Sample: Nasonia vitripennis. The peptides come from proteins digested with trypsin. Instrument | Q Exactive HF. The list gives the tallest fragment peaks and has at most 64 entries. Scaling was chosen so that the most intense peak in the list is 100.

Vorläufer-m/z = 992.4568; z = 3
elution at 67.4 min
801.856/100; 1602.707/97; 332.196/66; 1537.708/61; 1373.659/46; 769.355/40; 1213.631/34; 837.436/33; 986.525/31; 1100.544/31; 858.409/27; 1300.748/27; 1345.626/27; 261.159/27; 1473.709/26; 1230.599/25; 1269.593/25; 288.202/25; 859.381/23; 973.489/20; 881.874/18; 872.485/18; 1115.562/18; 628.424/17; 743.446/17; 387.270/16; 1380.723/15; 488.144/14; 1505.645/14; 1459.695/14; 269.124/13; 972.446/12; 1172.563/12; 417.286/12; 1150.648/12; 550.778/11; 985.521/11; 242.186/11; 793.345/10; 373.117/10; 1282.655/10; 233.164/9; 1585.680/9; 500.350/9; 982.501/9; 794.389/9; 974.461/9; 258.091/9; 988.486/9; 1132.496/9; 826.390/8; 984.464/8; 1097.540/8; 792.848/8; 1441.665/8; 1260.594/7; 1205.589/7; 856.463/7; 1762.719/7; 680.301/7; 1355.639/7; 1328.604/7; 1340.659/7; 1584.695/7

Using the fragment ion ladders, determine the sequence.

In neutral form, the 3+ precursor at m/z 992.4568 has a mass of 2974.349 Da.

y ions in order from the C-terminus, measured from water plus a proton (19.018):
y2 288.202: +269.184 = a gap that could be L/I + R
y3 387.270: +99.068 = V
y4 500.350: +113.080 = L/I
y5 628.424: +128.074 = Q
y6 743.446: +115.022 = D
y7 872.485: +129.039 = E
y8 986.525: +114.040 = N
y9 1115.562: +129.037 = E
y10 1230.599: +115.037 = D
y11 1345.626: +115.027 = D
y12 1505.645: +160.019 = C(+57.02)
y13 1602.707: +97.062 = P
y14 1762.719: +160.012 = C(+57.02)
From the end of the y ladder to the whole peptide (MH+): 1212.64 = a gap of unknown composition

Stepping through the b ions from the N-terminus, beginning from a proton (1.007):
b2 242.186: +241.179 = a gap that could be K + L/I
b? 856.463: +614.277 = a gap of unknown composition
b? 985.521: +129.058 = E
b? 1100.544: +115.023 = D
b? 1213.631: +113.087 = L/I
b? 1373.659: +160.028 = C(+57.02)

Reading, N- to C-terminus: <241.179><614.277>EDLC[Carbamidomethyl]PC[Carbamidomethyl]DDENEDQLV<269.184> (unresolved stretches are given as masses). L stands for leucine or isoleucine, which have the same mass.

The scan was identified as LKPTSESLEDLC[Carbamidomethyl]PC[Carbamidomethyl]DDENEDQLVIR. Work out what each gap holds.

241.179: LK, 241.179 by calculation
614.277: PTSESL, 614.291 by calculation
269.184: IR, 269.185 by calculation
The peptide's calculated mass is 2974.354 Da.

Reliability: very high
Peaks accounted for:
  242.186 b2+
  258.091 internal C[Carbamidomethyl]P
  288.202 y2+
  373.117 internal PC[Carbamidomethyl]D
  387.270 y3+
  488.144 internal PC[Carbamidomethyl]DD
  500.350 y4+
  550.778 b10++
  628.424 y5+
  743.446 y6+
  792.848 y13-H2O++
  793.345 y13-NH3++
  801.856 y13++
  856.463 b8+
  872.485 y7+
  881.874 y14++
  985.521 b9+
  986.525 y8+
  1097.540 y9-H2O+
  1100.544 b10+
  1115.562 y9+
  1213.631 b11+
  1230.599 y10+
  1328.604 y11-NH3+
  1345.626 y11+
  1355.639 b12-H2O+
  1373.659 b12+
  1505.645 y12+
  1584.695 y13-H2O+
  1585.680 y13-NH3+
  1602.707 y13+
  1762.719 y14+